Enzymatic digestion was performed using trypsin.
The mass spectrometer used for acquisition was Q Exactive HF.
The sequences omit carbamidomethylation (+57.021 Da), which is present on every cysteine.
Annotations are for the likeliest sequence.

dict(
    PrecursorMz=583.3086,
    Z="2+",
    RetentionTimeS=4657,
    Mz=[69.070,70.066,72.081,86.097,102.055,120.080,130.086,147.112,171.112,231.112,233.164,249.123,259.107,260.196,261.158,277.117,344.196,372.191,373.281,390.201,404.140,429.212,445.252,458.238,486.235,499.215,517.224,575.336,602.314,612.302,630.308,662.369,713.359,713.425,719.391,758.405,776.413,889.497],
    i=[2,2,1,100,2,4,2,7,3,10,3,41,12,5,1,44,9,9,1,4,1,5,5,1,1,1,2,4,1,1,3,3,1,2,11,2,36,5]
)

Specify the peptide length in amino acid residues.
Residues: 11.

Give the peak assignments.
147.112  y1
260.196  y2
373.281  y3
575.336  y5
662.369  y6
719.391  y7
776.413  y8
889.497  y9
445.252  y9 2+
277.117  b2
390.201  b3
130.086  y1-NH3
758.405  y8-H2O
259.107  b2-H2O
372.191  b3-H2O
429.212  b4-H2O
486.235  b5-H2O
102.055  a1
249.123  a2
171.112  internal IG
233.164  internal FI-CO
261.158  internal FI
86.097  imm L/I
120.080  imm F

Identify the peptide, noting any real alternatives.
{"EFIGGSSDLLK": "99%"}

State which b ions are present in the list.
b2 and b3.

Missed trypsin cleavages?
No missed cleavages.

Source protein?
Glutaredoxin (CNAG_01005, J9VKY5), residues 120 to 130.